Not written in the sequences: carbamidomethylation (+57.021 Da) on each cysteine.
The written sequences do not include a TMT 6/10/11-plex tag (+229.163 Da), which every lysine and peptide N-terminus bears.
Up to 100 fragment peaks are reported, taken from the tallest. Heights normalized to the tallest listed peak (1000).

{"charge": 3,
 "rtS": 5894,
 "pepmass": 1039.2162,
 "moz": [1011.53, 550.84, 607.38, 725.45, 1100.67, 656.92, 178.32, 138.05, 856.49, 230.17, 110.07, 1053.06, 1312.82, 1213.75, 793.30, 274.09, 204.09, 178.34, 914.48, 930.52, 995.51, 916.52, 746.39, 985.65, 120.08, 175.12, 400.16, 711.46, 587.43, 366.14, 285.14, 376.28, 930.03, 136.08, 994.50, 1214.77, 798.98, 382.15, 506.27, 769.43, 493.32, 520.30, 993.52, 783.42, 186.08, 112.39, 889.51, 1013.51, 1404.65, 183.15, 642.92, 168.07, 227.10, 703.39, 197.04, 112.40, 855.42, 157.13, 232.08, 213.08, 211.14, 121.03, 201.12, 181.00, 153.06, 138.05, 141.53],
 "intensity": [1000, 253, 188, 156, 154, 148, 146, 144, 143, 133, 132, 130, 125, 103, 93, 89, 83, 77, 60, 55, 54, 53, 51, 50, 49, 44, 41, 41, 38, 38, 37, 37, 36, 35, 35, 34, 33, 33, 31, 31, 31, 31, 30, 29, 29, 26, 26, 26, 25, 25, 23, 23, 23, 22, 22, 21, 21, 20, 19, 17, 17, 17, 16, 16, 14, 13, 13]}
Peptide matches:
1. KLGIDDLVHFDFMDPPAPETLMR	almost certain, 99%
Precursor mass error: -0.6 ppm; Explained intensity: 69%; Cleavages seen: 13 of 22; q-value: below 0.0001; Protein's organism: Homo sapiens; Measured neutral mass: 3114.627 Da; Stretches of unproven order: L2-D5, M13-D14, P16-A17, P18-M22
Labelled peaks:
175.12	y1
746.39	y6
914.48	y8
1011.53	y9
506.27	y9^2
1404.65	y12
587.43	b1
985.65	b5
493.32	b5^2
1100.67	b6
550.84	b6^2
1213.75	b7
607.38	b7^2
1312.82	b8
656.92	b8^2
725.45	b9^2
798.98	b10^2
856.49	b11^2
930.03	b12^2
1053.06	b14^2
993.52	y9-H2O
994.50	y9-NH3
227.10	internal PE
285.14	internal HF
400.16	internal HFD
110.07	immonium H
120.08	immonium F
230.17	whole tag
930.52	b12^2+i

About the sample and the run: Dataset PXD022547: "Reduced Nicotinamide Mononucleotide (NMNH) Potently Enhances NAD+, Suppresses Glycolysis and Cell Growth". The biological source of the sample is Homo sapiens. Sample details: material: cultured cells. Proteins were digested with trypsin. Instrument used: Orbitrap Fusion Lumos. Fragmentation used: HCD.